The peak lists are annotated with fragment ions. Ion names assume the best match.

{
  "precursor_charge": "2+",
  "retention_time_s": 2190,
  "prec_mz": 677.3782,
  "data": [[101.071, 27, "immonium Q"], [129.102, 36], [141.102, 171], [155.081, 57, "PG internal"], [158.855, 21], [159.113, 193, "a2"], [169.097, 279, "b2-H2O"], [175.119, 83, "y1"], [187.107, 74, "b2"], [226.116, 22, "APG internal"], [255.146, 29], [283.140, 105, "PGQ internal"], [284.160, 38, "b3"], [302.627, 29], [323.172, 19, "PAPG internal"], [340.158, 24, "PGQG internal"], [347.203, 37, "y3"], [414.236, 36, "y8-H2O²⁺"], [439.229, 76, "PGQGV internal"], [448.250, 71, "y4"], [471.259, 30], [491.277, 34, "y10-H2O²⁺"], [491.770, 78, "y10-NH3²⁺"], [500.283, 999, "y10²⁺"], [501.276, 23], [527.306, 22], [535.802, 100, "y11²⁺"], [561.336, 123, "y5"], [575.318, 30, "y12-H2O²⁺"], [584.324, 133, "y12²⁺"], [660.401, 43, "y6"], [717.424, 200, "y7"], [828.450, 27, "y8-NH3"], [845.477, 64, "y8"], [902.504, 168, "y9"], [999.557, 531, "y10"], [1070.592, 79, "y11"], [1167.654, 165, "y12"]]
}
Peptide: SVPAPGQGVLTTAR
Match confidence: firm, 99%
Could also be: n/a
PTMs: none | Theoretical neutral mass: 1352.7412 Da | Bonds covered: 11 of 13 | Protein match: Fatty acid synthase subunit alpha (ASPBRDRAFT_205359, A0A1L9UUG5) | Organism: Aspergillus brasiliensis | Measured neutral mass: 1352.742 Da

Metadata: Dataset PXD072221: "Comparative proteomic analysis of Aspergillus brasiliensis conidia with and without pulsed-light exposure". Biological source: Aspergillus brasiliensis CBS 101740. Proteins briefly migrated in SDS-PAGE, excised as a single band, cysteines alkylated, trypsin digested; label-free LC-MS/MS on a Q Exactive HF. Experimental condition: strain: CBS 101740; material: conidia; treatment: pulsed light; dose: 1.24 J/cm2. Protein cleavage by trypsin. Measured on Q Exactive HF.